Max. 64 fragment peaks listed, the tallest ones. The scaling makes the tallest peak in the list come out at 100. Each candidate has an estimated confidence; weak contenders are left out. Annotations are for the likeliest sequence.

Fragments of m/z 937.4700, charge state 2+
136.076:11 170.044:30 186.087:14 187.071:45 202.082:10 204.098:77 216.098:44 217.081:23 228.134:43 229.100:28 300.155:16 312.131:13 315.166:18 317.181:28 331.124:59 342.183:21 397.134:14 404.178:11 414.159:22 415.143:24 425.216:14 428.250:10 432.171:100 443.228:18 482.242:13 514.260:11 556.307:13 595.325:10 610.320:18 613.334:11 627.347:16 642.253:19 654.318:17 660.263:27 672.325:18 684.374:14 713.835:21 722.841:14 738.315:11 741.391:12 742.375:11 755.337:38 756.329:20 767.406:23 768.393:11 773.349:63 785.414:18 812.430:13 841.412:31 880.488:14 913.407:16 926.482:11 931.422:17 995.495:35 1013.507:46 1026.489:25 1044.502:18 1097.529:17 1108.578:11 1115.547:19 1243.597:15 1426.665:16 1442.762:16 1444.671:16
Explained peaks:
- 186.09: y2-H2O
- 187.07: y2-NH3
- 202.08: int NS
- 204.10: y2
- 216.10: b2
- 217.08: int DT
- 228.13: int LN
- 229.10: int PM
- 300.16: y3-NH3
- 315.17: int NSL
- 317.18: y3
- 331.12: b3
- 342.18: int PMI
- 404.18: a4
- 414.16: b4-H2O
- 415.14: b4-NH3
- 428.25: int NSLL
- 432.17: b4
- 443.23: int TPMI
- 613.33: y6-H2O
- 642.25: b6-H2O
- 660.26: b6
- 741.39: y8-H2O
- 742.38: y8-NH3
- 755.34: b7-H2O
- 756.33: b7-NH3
- 773.35: b7
- 812.43: y9-H2O
- 913.41: b9-H2O
- 931.42: b9
- 1026.49: b10-H2O
- 1044.50: b10
- 1097.53: b11-H2O
- 1115.55: b11
- 1243.60: b13
- 1426.67: b15-H2O
- 1442.76: y15
- 1444.67: b15
Hits:
#1 TNDTPMIGTLAGANSLLNA, very high, 99%
PTMs: none; Elemental formula: C78H132N22O29S; Precursor error: +0.2 ppm; Matched intensity: 69%; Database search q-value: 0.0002; Protein: Glycinin G1 (GY1, P04776); Species: Glycine max; Measured neutral mass: 1872.925 Da; Residues the ladder does not order: T1-N2, P5-M6, G8-T9, G12-A13, N14-S15, N18-A19

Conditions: The sample: organism: Glycine max; material: soybean protein isolate; extract: alkaline extraction, acid precipitation, soluble at pH 7.2, ultrafiltration 3 kDa. Cleaved with trypsin. How were the spectra acquired? On Orbitrap Exploris 480, using HCD.